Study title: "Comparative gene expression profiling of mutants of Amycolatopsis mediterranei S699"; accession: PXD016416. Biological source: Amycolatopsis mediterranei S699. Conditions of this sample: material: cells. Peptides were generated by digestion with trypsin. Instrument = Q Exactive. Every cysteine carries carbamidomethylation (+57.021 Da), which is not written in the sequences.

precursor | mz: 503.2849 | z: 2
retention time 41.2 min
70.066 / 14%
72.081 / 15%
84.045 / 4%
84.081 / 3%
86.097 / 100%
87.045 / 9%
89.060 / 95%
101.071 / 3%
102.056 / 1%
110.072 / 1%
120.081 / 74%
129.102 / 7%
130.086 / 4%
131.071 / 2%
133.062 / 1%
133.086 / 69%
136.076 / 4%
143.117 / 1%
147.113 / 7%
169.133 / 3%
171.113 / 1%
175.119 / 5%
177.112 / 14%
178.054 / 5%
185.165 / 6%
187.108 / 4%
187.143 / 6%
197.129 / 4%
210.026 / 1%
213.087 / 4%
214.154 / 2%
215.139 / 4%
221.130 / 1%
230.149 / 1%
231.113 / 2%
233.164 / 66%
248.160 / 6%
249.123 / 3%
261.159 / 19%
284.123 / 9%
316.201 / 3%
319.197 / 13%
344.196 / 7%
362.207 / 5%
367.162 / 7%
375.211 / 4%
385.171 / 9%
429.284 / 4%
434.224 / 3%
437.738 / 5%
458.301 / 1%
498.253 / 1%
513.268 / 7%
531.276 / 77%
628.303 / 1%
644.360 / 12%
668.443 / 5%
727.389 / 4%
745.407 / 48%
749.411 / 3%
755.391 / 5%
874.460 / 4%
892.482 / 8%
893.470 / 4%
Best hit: LFTLPDATK (0.99)
PTMs: none; Molecular formula: C47H76N10O14; Calculated monoisotopic mass: 1004.5542 Da; Error: +1.0 ppm; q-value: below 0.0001; From protein: Beta-lactamase class B (RAM_41450, A0A9R0P5S5); Location: 175-183
Peak annotations: {"immonium P": 70.066, "immonium K-NH3": 84.081, "immonium L/I": 86.097, "immonium F": 120.081, "y1-H2O": 129.102, "y1-NH3": 130.086, "y1": 147.113, "internal-TL-CO": 187.143, "internal-TL-H2O": 197.129, "internal-PD": 213.087, "internal-TL": 215.139, "internal-FT-CO": 221.130, "y2-H2O": 230.149, "internal-FT-H2O": 231.113, "a2": 233.164, "y2": 248.160, "internal-FT": 249.123, "b2": 261.159, "internal-PDA": 284.123, "y3": 319.197, "b3-H2O": 344.196, "b3": 362.207, "internal-PDAT": 385.171, "y4": 434.224, "y8-H2O^2": 437.738, "y5-H2O": 513.268, "y5": 531.276, "y6": 644.360, "y7": 745.407, "y8-H2O": 874.460, "y8": 892.482}